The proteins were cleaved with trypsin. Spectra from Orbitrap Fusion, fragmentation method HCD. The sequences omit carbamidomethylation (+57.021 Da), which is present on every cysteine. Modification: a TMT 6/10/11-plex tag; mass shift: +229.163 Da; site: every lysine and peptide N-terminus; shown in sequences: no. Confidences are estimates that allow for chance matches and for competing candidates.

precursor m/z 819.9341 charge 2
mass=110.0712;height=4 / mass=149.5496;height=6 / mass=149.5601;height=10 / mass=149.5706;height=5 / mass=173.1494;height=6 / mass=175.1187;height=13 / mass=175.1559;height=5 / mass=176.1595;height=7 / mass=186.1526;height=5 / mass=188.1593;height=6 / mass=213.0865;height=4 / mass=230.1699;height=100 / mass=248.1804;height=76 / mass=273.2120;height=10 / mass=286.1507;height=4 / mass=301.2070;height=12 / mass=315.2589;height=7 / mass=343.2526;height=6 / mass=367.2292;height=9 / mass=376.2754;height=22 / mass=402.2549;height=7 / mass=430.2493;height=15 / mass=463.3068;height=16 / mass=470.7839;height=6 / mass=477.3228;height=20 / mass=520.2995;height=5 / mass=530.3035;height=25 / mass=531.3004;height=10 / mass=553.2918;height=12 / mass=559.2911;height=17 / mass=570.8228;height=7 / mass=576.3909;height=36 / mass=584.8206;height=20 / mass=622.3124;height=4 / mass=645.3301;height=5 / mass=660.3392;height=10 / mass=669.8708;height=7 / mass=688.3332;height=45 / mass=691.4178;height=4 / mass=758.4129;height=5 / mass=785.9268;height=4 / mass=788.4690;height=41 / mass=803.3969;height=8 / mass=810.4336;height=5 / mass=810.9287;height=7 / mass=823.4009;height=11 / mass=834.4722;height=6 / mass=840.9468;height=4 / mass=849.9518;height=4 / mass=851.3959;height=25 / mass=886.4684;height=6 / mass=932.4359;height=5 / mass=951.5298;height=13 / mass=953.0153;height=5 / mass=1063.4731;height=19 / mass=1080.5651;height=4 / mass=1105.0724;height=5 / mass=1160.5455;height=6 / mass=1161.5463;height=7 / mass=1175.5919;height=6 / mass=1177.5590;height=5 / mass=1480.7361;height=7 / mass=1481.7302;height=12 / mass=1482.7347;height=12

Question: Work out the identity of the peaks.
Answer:
mz,ion
376.28,y1 +K
463.31,y2 +S
576.39,y3 +L
691.42,y4 +D
788.47,y5 +P
951.53,y6 +Y
1080.57,y7 +E
301.21,b1 +A
430.25,b2 +E
559.29,b3 +E
688.33,b4 +E
851.40,b5 +Y
1063.47,b7 +PD
273.21,a1
402.25,a2
531.30,a3
660.34,a4
823.40,a5
810.93,prec-H2O++
230.17,tag ion

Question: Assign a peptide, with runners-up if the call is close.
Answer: {"AEEEYPDLSK": "99%"}

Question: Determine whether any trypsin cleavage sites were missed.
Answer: It has none.

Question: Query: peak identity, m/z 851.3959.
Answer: m/z 851.3959, ion b5, the first 5 residues (AEEEY), charge 1+.

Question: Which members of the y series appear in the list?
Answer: y1, y2, y3, y4, y5, y6 and y7.